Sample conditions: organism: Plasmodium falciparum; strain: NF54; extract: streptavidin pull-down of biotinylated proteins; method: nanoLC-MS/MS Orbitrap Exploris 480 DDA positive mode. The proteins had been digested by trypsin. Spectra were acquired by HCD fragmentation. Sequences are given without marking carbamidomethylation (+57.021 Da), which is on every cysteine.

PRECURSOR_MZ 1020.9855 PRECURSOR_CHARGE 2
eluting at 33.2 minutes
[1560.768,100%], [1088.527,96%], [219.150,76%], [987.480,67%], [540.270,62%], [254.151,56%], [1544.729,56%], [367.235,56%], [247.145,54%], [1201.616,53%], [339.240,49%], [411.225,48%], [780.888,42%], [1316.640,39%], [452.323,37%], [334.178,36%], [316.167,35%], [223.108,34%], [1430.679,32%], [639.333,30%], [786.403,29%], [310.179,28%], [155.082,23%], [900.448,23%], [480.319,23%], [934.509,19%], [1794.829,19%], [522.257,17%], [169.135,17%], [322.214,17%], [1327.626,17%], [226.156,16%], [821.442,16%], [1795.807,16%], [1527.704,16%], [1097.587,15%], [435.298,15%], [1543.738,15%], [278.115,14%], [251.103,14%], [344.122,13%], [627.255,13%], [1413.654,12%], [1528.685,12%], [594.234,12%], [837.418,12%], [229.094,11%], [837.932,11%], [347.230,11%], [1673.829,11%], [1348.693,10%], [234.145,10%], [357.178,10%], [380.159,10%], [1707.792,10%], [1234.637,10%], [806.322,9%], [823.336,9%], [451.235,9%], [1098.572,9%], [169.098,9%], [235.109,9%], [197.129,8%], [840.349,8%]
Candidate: VFSYNNDLTSNFVETYK (0.99)
Mods: none
Formula: C93H133N21O31
Calculated monoisotopic mass: 2039.9476 Da
Matched intensity: 57%
Bonds covered: 14 of 16
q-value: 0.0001
Precursor neutral mass: 2039.956 Da
Residues the ladder does not order: V1-F2, Y16-K17
Labelled peaks:
  219.15 a2
  223.11 internal SY-CO
  229.09 internal NN
  235.11 internal FS
  247.15 b2
  251.10 internal SY
  278.12 internal YN
  310.18 y2
  316.17 b3-H2O
  334.18 b3
  344.12 internal NND
  411.23 y3
  522.26 y4-H2O
  540.27 y4
  639.33 y5
  786.40 y6
  823.34 b7-NH3
  840.35 b7
  900.45 y7
  987.48 y8
  1088.53 y9
  1201.62 y10
  1316.64 y11
  1413.65 y12-NH3
  1430.68 y12
  1527.70 y13-NH3
  1544.73 y13
  1707.79 y14
  1794.83 y15